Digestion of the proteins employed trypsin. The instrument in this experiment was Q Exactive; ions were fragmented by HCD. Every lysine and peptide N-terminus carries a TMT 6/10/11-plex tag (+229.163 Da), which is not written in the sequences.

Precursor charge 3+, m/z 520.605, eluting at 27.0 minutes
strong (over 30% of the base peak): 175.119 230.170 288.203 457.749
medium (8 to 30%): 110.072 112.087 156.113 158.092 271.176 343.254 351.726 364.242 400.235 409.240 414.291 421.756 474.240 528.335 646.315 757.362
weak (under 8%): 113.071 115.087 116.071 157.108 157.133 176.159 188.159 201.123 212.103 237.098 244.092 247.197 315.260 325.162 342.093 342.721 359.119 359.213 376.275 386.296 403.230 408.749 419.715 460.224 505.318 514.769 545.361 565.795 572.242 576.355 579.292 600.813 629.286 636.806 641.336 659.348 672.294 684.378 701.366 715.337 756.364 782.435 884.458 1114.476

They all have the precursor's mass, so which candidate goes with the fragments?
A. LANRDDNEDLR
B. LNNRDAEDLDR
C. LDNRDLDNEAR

LANRDDNEDLR, candidate A. Matched b and y ions stand at 13 for A, 4 for B and 2 for C.

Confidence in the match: very strong
Fragment ions: 288.20 y2, 175.12 y1, 230.17 intact tag, 457.75 b6++, 646.32 y5, 400.24 b5++, 414.29 b2, 343.25 b1, 158.09 y1-NH3, 271.18 y2-NH3, 528.34 b3, 112.09 Imm-R-NH3, 359.12 int(DNE), 315.26 a1, 629.29 y5-NH3, 244.09 int(NE), 636.81 b9++, 342.72 b4++, 782.44 b5-NH3, 514.77 b7++, 403.23 y3, 386.30 a2, 579.29 b8++, 157.11 y1-H2O